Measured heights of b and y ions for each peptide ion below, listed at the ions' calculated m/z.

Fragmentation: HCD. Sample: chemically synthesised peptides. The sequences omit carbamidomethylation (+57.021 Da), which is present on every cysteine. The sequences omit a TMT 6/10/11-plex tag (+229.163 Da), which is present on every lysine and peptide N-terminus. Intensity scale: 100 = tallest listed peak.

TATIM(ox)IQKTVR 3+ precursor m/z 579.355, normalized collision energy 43
1) 175.119=100 = y1+
2) 503.303=79 = b3+
3) 616.387=45 = b4+
4) 331.218=34 = b1+
5) 402.255=32 = b2+
6) 274.187=18 = y2+
7) 487.321=14 = y6++
8) 860.552=9 = y5+
9) 973.636=9 = y6+
10) 375.235=6 = y3+
11) 763.422=6 = b5+
12) 1004.565=6 = b7+
13) 1361.823=6 = b8+
14) 430.779=5 = y5++
15) 366.750=4 = y4++
16) 732.493=4 = y4+
17) 681.415=2 = b8++

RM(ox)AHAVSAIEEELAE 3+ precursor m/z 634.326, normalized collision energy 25
1) 785.398=100 = b12++
2) 841.940=32 = b13++
3) 219.098=27 = y2+
4) 720.877=23 = b11++
5) 656.356=20 = b10++
6) 148.060=15 = y1+
7) 591.834=15 = b9++
8) 877.459=9 = b14++
9) 535.292=4 = b8++
10) 332.182=3 = y3+
11) 456.258=1 = b6++

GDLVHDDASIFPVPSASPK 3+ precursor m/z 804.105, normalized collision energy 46
1) 614.371=100 = b4+
2) 491.246=84 = b7++
3) 473.328=72 = y2+
4) 515.303=72 = b3+
5) 402.219=65 = b2+
6) 433.732=32 = b6++
7) 376.276=24 = y1+
8) 376.219=22 = b5++
9) 815.482=17 = y6+
10) 526.764=15 = b8++
11) 560.361=14 = y3+
12) 718.430=10 = y5+
13) 631.398=9 = y4+
14) 570.280=7 = b9++
15) 981.484=7 = b7+
16) 751.430=6 = b5+
17) 866.457=5 = b6+
18) 316.202=3 = y4++
19) 237.168=2 = y2++
20) 287.192=2 = b1+
21) 1052.521=2 = b8+
22) 1139.553=1 = b9+

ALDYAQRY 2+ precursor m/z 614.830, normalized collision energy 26
1) 529.318=100 = b3+
2) 700.341=94 = y5+
3) 692.382=38 = b4+
4) 524.293=36 = b7++
5) 763.419=27 = b5+
6) 537.278=22 = y4+
7) 891.477=16 = b6+
8) 301.207=12 = b1+
9) 928.452=10 = y7+
10) 815.368=8 = y6+
11) 414.291=7 = b2+
12) 182.081=4 = y1+
13) 338.182=2 = y2+
14) 466.241=2 = y3+

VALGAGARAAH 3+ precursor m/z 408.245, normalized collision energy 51
1) 329.239=100 = b1+
2) 156.077=76 = y1+
3) 400.276=72 = b2+
4) 227.114=12 = y2+
5) 513.360=10 = b3+
6) 570.381=10 = b4+
7) 298.151=5 = y3+
8) 698.440=4 = b6+
9) 582.311=3 = y6+
10) 641.418=3 = b5+
11) 463.293=2 = b8++
12) 710.369=2 = y8+

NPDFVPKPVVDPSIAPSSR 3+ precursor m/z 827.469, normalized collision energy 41
1) 814.442=100 = y8+
2) 344.213=37 = b1+
3) 556.293=35 = b3+
4) 703.361=20 = b4+
5) 802.430=13 = b5+
6) 628.874=11 = b7++
7) 175.119=9 = y1+
8) 446.236=9 = y4+
9) 833.982=8 = b11++
10) 1224.658=6 = y12+
11) 517.273=5 = y5+
12) 839.988=5 = y14++
13) 726.934=4 = b9++
14) 262.151=2 = y2+
15) 441.266=2 = b2+
16) 630.357=2 = y6+
17) 717.389=2 = y7+
18) 776.469=2 = b10++
19) 677.400=1 = b8++
20) 791.462=1 = y13++
21) 929.469=1 = y9+